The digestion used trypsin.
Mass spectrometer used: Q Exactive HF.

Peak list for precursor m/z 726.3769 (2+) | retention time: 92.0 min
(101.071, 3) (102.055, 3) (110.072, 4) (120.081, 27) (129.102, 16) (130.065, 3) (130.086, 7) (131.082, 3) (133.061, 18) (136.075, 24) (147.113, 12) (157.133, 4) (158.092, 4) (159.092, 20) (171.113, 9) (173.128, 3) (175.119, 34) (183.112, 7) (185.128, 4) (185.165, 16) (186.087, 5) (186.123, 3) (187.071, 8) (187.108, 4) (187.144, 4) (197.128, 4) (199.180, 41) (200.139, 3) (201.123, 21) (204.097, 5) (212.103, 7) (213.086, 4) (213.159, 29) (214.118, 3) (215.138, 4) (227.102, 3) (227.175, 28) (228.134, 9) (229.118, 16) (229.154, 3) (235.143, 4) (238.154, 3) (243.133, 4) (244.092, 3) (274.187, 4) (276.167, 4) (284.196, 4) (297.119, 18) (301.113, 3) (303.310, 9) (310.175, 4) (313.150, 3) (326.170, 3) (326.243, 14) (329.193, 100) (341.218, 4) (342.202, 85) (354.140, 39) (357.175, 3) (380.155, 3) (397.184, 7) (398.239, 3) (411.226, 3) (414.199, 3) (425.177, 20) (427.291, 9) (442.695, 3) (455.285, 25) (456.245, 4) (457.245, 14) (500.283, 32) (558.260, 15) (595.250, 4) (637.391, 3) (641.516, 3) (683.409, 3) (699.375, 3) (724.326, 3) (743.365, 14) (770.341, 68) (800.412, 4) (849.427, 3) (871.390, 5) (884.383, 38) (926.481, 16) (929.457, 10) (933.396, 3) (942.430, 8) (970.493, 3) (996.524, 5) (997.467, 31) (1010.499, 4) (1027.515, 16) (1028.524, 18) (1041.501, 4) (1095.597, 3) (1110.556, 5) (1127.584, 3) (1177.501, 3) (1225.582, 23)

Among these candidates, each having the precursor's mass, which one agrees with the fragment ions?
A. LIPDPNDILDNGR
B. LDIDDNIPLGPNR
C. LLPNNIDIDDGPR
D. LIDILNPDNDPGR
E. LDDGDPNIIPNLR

Choose D, LIDILNPDNDPGR.

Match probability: 0.99
Ion assignments: {"y3": 329.193, "b3": 342.202, "y7": 770.341, "a2": 199.180, "y8": 884.383, "y1": 175.119, "y9": 997.467, "b2": 227.175, "b4": 455.285, "y11": 1225.582, "internal-ID-CO": 201.123, "internal-ID": 229.118, "y5": 558.260, "internal-LN": 228.134, "a4": 427.291, "internal-NP": 212.103, "y10": 1110.556, "internal-DILN": 456.245, "internal-ILN": 341.218, "internal-PD": 213.086, "y1-NH3": 158.092, "y8++": 442.695, "internal-LN-CO": 200.139}